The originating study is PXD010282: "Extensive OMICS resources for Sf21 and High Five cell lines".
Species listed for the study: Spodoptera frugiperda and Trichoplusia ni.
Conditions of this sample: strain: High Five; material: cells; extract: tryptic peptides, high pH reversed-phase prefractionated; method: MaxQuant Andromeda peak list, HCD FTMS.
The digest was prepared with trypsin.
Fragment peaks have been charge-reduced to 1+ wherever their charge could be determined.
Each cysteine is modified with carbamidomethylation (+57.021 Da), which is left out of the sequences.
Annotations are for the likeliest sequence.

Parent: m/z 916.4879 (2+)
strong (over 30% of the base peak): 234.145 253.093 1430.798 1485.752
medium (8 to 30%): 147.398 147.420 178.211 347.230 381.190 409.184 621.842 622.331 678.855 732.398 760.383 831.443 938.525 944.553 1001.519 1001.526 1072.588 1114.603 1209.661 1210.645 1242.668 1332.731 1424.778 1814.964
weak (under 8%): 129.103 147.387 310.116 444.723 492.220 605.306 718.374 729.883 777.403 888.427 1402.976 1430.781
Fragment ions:
234.145  y2
347.230  y3
718.374  y6
944.553  y8
1072.588  y9
1209.661  y10
253.093  b2
310.116  b3
409.184  b4
760.383  b7
888.427  b8
444.723  b8++
1001.519  b9
1114.603  b10
1242.668  b11
621.842  b11++
678.855  b12++
1485.752  b13
129.103  y1-H2O
492.220  b5-H2O
605.306  b6-H2O
381.190  a4
Likeliest peptide: HDGVTLHQLLQNEISK
Est. probability: 99%
Also possible: none close
Molecular formula: C79H130N24O26 | Error: +1.3 ppm | Bonds covered: 12 of 15 | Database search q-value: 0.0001 | Protein match: ferroxidase (LOC113500566, A0A7E5W9P7) | Protein's organism: Trichoplusia ni | Order not shown by the fragments: H1-D2, T5-L6, S15-K16